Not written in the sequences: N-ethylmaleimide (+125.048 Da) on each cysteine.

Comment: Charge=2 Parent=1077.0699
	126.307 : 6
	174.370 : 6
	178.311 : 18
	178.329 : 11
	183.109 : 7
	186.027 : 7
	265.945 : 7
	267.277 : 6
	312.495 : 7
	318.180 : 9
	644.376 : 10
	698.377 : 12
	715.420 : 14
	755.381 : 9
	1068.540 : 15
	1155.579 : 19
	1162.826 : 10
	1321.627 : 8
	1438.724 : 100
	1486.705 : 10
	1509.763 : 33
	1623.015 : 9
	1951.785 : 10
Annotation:
318.180	b3
644.376	b6
755.381	y15²⁺
1068.540	y10
1155.579	y11
1438.724	y14
1509.763	y15
Possible identities: {"FLGLNVAPSVSPTSEALASHR": "fairly high, 90%"}
PTMs: none
Elemental formula: C95H153N27O30
Monoisotopic mass: 2152.1277 Da
Precursor error: -1.1 ppm
Cleavages seen: 5 of 20
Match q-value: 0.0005
Order not fixed by the main ion series: F1-G3, L4-V6, P8-V10, P12-R21

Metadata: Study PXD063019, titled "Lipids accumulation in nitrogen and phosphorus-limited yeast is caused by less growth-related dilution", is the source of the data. The study's record names Yarrowia lipolytica and Rhodotorula toruloides. Sample details: strain: IFO0880; material: cells; method: label-free data-dependent acquisition, Orbitrap Fusion Lumos. Proteins were cut into peptides with trypsin. The experiment used HCD for fragmentation.